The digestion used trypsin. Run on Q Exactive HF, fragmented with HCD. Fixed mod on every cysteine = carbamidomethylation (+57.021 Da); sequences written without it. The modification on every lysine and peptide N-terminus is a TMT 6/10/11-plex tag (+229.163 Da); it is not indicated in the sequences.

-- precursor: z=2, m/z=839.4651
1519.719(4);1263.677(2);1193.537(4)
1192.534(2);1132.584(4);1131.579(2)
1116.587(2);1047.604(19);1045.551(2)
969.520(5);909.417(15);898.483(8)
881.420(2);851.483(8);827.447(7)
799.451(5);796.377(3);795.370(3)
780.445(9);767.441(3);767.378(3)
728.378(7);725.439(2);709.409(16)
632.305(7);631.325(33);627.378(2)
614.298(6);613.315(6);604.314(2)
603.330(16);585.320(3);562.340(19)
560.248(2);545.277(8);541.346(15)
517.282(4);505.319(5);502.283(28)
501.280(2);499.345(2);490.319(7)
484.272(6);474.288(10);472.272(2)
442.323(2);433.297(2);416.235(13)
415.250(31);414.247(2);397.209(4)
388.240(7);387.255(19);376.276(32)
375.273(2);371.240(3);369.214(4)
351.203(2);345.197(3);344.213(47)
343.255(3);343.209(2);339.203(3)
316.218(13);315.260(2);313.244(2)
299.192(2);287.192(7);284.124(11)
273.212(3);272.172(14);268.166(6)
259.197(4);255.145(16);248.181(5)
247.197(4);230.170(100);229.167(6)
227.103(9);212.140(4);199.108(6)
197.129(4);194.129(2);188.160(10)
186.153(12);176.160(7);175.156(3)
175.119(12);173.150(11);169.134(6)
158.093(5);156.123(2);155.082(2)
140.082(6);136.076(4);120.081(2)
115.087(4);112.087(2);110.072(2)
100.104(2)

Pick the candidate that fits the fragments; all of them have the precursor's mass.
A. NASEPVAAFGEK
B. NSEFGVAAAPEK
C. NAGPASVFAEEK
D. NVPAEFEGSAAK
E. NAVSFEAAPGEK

It's A: NASEPVAAFGEK. Number of matched b and y ions: 17 for A, 3 for B, 6 for C, 2 for D and 7 for E.

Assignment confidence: 99%
Identified fragments:
376.276	y1 +K
505.319	y2 +E
562.340	y3 +G
709.409	y4 +F
780.445	y5 +A
851.483	y6 +A
1047.604	y8 +PV
1263.677	y10 +SE
344.213	b1 +N
415.250	b2 +A
502.283	b3 +S
631.325	b4 +E
728.378	b5 +P
827.447	b6 +V
898.483	b7 +A
969.520	b8 +A
1116.587	b9 +F
484.272	b3-H2O
613.315	b4-H2O
614.298	b4-NH3
316.218	a1
387.255	a2
474.288	a3
603.330	a4
799.451	a6
169.134	int(PV-CO)
197.129	int(PV)
199.108	int(EP-CO)
227.103	int(EP)
268.166	int(PVA)
339.203	int(PVAA)
397.209	int(EPVA)
120.081	immonium F
230.170	intact tag
Further peaks fit a co-eluting peptide: GEESYNPEGIVPR, 2+, precursor 838.43. Ions: y1 175.119, y2 272.172, y3 371.240, b2 416.235, y5 541.346, b3 545.277, b4 632.305, y7 767.441, b5 795.370, b6 909.417, y10 1131.579, b9 1192.534